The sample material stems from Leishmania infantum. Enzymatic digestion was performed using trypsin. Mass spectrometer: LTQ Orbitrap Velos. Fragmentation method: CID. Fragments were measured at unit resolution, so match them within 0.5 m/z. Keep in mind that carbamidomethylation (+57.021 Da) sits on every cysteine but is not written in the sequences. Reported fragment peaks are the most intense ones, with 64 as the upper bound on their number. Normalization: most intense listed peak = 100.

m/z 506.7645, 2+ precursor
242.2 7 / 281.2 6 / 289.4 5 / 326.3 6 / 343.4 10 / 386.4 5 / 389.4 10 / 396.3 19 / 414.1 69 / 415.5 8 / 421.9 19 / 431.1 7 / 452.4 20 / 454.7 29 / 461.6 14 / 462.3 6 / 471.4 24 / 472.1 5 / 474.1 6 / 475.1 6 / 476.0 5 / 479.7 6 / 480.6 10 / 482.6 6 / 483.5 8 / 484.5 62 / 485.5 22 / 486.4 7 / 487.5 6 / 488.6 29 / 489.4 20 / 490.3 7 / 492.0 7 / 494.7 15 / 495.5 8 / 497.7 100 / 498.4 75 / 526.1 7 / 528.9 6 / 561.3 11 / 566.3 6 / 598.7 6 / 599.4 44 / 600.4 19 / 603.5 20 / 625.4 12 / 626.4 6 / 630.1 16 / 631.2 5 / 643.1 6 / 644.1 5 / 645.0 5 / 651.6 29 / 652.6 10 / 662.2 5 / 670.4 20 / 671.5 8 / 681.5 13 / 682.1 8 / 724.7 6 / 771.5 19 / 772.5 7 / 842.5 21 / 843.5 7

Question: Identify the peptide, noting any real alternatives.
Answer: GIATAFYNR (98%)

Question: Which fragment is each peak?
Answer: 289.4 (y2), 452.4 (y3), 599.4 (y4), 670.4 (y5), 771.5 (y6), 842.5 (y7), 421.9 (y7++), 242.2 (b3), 343.4 (b4), 561.3 (b6), 396.3 (b5-H2O), 497.7 (p-H2O++), 600.4 (y4 iso1), 671.5 (y5 iso1), 772.5 (y6 iso1), 843.5 (y7 iso1)

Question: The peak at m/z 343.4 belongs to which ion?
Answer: m/z 343.4 is assigned as b4, that is, the first 4 residues (GIAT), charge 1+.

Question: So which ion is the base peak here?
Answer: The peak at m/z 497.7 is p-H2O++: the whole peptide after loss of water.